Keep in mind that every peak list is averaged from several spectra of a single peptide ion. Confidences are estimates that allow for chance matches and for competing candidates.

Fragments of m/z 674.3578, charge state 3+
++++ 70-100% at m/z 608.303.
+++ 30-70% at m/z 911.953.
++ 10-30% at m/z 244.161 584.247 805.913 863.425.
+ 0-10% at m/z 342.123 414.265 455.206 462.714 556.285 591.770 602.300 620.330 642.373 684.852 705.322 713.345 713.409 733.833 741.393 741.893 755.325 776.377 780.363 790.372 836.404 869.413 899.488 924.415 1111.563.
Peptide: VVPDEIEKPDWALDGIPK [very high, 99%]
PTMs: none; Backbone bonds with an ion: 12 of 17; Stretches of unproven order: P9-D10, L13-D14, G15-I16, P17-K18
Matched peaks:
y2	244.161
internal PDE	342.123
y4	414.265
internal PDEI	455.206
y10^2	556.285
internal PDEIE	584.247
y16^3	608.303
y11^2	620.330
y6	642.373
y12^2	684.852
y7	713.409
y13^2	741.393
y13^2 13C	741.893
y14^2	805.913
y15^2	863.425
y8	899.488
y16^2	911.953
y10	1111.563

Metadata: Sample origin: Zea mays. Ions fragmented via CID.